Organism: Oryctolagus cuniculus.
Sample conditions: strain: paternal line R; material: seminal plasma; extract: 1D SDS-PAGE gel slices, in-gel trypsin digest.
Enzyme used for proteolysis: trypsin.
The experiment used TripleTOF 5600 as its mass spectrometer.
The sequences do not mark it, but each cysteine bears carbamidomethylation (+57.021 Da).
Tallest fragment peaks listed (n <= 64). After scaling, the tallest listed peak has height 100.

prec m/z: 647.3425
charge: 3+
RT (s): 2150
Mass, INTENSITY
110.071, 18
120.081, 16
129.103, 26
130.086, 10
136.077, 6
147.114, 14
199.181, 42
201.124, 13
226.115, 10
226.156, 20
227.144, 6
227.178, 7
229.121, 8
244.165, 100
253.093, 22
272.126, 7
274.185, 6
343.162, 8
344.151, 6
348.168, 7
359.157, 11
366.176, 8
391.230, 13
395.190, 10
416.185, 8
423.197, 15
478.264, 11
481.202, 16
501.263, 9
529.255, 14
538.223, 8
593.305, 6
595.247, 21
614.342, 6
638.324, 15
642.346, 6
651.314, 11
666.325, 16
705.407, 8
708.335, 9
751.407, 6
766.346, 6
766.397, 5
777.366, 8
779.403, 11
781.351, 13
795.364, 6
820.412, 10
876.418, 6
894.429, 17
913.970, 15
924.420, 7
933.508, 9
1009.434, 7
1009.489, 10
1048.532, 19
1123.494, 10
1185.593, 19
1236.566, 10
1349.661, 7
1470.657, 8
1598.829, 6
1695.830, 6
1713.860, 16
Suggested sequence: IIDKDGIHDLDNISFPK
Match confidence: 0.99
Mods: none
Elemental formula: C87H138N22O28
Monoisotopic mass: 1939.0051 Da
Precursor mass error: +0.3 ppm
From protein: Proteasome subunit beta (PSMB2, G1T4X8)
Residues: 182-198
Species: Oryctolagus cuniculus
Observed mass: 1939.006 Da
Stretches of unproven order: K4-G6, D11-N12
Explained peaks: Imm-H (110.071), Imm-F (120.081), y1-H2O+ (129.103), y1-NH3+ (130.086), y1+ (147.114), a2+ (199.181), internal IS (201.124), y2-H2O+ (226.156), b2+ (227.178), internal ID (229.121), y2+ (244.165), internal HD (253.093), internal LDN (343.162), internal DKD (359.157), internal IHD (366.176), y3+ (391.230), internal DGIH (423.197), y4+ (478.264), internal HDLD (481.202), y10++ (593.305), b6+ (642.346), b12-H2O++ (666.325), b14-H2O++ (766.397), y7+ (820.412), y16++ (913.970), y8+ (933.508), y9+ (1048.532), y10+ (1185.593), b12+ (1349.661), y14+ (1598.829), y15-H2O+ (1695.830), y15+ (1713.860)